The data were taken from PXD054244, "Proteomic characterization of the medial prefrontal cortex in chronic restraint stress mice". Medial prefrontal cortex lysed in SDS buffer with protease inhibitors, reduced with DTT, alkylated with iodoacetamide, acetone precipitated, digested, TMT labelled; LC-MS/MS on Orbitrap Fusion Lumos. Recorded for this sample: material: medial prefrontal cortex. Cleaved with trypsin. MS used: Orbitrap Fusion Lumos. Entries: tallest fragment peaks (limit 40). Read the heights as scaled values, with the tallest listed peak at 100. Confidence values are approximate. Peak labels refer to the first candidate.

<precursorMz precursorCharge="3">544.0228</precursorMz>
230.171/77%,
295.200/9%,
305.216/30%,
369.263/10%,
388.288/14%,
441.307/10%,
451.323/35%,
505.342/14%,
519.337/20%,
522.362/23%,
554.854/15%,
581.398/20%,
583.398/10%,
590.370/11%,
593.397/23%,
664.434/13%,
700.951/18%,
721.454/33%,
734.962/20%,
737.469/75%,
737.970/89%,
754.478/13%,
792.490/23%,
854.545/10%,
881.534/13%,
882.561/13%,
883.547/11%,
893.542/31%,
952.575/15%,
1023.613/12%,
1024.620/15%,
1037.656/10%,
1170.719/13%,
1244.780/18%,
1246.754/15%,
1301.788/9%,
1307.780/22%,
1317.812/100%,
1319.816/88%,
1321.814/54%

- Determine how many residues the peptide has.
  The peptide is 8 residues long.

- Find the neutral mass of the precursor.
  1629.047 Da, obtained as 3 × (m/z − 1.00728).

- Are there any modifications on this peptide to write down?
  Yes, it bears a TMTpro tag on the N-terminus, a TMTpro tag on K1 and a TMTpro tag on K8.

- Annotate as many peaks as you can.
  451.323,y1
522.362,y2
593.397,y3
664.434,y4
721.454,y5
792.490,y6
893.542,y7
369.263,b1^2+
1037.656,b5
519.337,b5^2+
554.854,b6^2+
590.370,b7^2+
305.216,cleaved tag

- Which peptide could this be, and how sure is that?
  (tmtpro)-K(tmtpro)TAGAAAK(tmtpro), 99%

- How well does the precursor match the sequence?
  Theoretical m/z 544.0205; mass error +4.3 ppm.